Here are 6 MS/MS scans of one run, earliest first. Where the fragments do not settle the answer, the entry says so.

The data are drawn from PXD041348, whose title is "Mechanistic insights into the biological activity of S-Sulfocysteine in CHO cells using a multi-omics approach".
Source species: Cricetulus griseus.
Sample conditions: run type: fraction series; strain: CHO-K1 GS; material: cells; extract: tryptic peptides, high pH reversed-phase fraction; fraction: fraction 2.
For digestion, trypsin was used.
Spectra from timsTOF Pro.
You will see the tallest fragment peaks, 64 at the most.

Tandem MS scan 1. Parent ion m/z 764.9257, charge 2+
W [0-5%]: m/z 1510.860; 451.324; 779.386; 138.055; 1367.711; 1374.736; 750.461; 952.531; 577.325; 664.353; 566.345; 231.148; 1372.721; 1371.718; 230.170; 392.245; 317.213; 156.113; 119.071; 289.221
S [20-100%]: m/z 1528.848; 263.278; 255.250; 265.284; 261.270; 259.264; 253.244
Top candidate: (tmtpro)-SNASDALDK(tmtpro)
Confidence: high
Runners-up: none
Formula: C52[13C]14H111N13[15N]4O23; Mass error: -1.4 ppm; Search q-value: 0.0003; Precursor neutral mass: 1527.837 Da
Matched peaks: 451.324 is y1 +K(tmtpro), 566.345 is y2 +D, 750.461 is y4 +AL, 952.531 is y6 +SD, 392.245 is b1 +(tmtpro)-S, 577.325 is b3 +NA, 664.353 is b4 +S, 779.386 is b5 +D, 1528.848 is precursor

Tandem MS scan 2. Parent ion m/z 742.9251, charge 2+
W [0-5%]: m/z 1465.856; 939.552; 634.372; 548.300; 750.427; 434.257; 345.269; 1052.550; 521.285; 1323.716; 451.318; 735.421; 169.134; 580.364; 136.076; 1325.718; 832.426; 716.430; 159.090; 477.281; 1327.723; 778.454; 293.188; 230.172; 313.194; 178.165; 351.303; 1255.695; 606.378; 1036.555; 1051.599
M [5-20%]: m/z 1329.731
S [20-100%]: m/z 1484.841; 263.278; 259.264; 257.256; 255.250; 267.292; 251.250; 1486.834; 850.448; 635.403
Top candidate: (tmtpro)-ESLTDPSK(tmtpro)
Confidence: moderate
Runners-up: none
Precursor neutral mass: 1483.836 Da
Matched peaks: 451.318 is y1 +K(tmtpro), 635.403 is y3 +PS, 750.427 is y4 +D, 1051.599 is y7 +SLT, 434.257 is b1 +(tmtpro)-E, 521.285 is b2 +S, 634.372 is b3 +L, 735.421 is b4 +T, 850.448 is b5 +D, 832.426 is b5-H2O, 606.378 is a3, 1484.841 is precursor

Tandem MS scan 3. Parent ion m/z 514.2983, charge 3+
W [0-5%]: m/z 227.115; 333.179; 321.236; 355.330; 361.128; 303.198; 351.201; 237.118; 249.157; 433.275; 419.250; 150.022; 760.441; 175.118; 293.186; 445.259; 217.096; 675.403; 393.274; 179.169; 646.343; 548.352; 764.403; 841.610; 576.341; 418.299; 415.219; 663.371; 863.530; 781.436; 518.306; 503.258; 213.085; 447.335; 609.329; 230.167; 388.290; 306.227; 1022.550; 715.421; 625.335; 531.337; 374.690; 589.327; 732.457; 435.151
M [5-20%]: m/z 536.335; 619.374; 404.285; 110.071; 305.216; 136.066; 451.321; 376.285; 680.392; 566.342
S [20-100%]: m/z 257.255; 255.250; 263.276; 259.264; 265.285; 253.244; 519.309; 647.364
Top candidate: (tmtpro)-VDQLTNDK(tmtpro)
Confidence: very high
Runners-up: none
Formula: C54[13C]14H115N13[15N]4O22; Mass error: -1.5 ppm; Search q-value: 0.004; Species: Cricetulus griseus; Precursor neutral mass: 1539.873 Da
Matched peaks: 451.321 is y1 +K(tmtpro), 566.342 is y2 +D, 680.392 is y3 +N, 781.436 is y4 +T, 404.285 is b1 +(tmtpro)-V, 519.309 is b2 +D, 647.364 is b3 +Q, 760.441 is b4 +L, 663.371 is y3-NH3, 764.403 is y4-NH3, 376.285 is a1, 619.374 is a3, 732.457 is a4, 305.216 is whole tag

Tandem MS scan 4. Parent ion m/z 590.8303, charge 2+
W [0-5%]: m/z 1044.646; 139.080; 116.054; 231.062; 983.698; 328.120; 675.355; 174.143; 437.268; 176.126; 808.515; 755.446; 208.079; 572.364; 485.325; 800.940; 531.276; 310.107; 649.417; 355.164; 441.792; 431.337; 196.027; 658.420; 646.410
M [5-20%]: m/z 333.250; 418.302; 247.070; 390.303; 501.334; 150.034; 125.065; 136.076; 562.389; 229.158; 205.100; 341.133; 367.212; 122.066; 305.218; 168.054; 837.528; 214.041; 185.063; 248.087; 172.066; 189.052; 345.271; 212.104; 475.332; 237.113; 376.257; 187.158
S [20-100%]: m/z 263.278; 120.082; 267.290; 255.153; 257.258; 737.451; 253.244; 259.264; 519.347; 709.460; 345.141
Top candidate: (tmtpro)-ITAFVPND
Confidence: very high
Runners-up: none
Formula: C48[13C]7H86N10[15N]2O16; Mass error: +0.0 ppm; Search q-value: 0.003; Precursor neutral mass: 1179.646 Da
Matched peaks: 248.087 is y2 +ND, 345.141 is y3 +P, 418.302 is b1 +(tmtpro)-I, 519.347 is b2 +T, 737.451 is b4 +AF, 231.062 is y2-NH3, 328.120 is y3-NH3, 501.334 is b2-H2O, 572.364 is b3-H2O, 390.303 is a1, 562.389 is a3, 709.460 is a4, 120.082 is imm(F)

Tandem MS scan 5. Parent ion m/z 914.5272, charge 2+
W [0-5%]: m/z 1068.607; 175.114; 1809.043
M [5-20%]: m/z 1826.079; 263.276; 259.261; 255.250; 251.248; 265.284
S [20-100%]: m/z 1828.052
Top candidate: (tmtpro)-GAIVDVPVGEELLGR
Confidence: low
Runners-up: none
Precursor neutral mass: 1827.040 Da
Matched peaks: 1068.607 is y10, 1828.052 is precursor

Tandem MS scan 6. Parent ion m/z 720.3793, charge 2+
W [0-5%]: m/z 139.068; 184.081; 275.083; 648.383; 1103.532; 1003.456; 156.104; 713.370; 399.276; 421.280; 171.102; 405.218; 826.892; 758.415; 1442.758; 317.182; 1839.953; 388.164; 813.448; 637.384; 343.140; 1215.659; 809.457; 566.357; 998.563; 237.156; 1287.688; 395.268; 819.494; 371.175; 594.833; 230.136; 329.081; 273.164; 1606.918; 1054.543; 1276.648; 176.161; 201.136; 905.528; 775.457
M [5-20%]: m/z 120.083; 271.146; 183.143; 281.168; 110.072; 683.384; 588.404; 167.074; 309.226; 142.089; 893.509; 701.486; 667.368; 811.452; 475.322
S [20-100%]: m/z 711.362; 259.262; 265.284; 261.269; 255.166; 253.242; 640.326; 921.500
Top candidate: unidentified
Precursor neutral mass: 1438.744 Da